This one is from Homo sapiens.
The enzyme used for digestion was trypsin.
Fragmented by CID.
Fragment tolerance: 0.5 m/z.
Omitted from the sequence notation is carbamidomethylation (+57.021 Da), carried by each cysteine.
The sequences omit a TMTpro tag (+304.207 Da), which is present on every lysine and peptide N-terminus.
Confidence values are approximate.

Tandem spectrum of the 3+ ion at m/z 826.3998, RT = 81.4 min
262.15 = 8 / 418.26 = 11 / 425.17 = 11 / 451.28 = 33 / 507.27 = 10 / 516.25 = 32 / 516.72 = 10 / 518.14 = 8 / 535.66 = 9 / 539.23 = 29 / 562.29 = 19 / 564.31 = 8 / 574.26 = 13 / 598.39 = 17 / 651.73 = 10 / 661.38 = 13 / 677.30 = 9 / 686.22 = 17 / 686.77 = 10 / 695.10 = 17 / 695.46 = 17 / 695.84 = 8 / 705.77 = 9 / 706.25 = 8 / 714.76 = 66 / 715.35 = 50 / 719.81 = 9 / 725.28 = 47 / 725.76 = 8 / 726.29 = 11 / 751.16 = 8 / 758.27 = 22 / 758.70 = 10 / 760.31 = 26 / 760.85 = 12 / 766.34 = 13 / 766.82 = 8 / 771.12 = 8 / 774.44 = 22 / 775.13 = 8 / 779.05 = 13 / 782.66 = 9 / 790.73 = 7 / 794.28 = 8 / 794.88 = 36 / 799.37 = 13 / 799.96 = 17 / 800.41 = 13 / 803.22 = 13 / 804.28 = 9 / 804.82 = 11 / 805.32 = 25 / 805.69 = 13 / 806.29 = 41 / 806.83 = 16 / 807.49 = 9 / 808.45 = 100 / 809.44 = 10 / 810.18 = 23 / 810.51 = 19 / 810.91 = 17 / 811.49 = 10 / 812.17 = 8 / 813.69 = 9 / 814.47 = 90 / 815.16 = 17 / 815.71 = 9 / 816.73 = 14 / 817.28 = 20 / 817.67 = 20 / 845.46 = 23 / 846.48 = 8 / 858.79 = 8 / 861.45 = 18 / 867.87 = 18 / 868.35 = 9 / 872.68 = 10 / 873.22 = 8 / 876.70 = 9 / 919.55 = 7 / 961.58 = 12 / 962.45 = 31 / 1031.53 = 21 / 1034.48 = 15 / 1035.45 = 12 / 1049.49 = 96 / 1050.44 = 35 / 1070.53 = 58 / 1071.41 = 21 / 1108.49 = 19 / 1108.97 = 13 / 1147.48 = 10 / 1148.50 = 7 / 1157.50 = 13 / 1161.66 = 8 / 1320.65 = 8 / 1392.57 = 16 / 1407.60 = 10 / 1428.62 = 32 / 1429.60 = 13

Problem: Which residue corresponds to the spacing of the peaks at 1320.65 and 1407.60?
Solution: With a residue mass of 87.03, serine (S) matches the gap of 86.95.

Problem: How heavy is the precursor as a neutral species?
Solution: Neutral mass: 2476.178 Da; formula: (m/z − 1.00728) × 3.

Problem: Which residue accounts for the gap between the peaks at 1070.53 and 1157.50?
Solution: Taking the difference yields 86.97, in agreement with serine (S), residue mass 87.03.

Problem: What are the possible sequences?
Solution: LGSPDSTSPSSSPTFWNYSR
Match confidence: secure, 99%

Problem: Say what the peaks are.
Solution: 262.15 [y2], 425.17 [y3], 539.23 [y4], 725.28 [y5], 1070.53 [y8], 1157.50 [y9], 1428.62 [y12], 714.76 [y12++], 758.27 [y13++], 418.26 [b1], 562.29 [b3], 774.44 [b5], 861.45 [b6], 962.45 [b7], 1049.49 [b8], 1320.65 [b11], 1407.60 [b12], 1108.49 [b18++], 1031.53 [b8-H2O], 695.46 [b12-H2O++], 1050.44 [b8 isotope], 1071.41 [y8 isotope], 1429.60 [y12 isotope]

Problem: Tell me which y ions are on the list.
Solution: y2, y3, y4, y5, y8, y9, y12 and y13.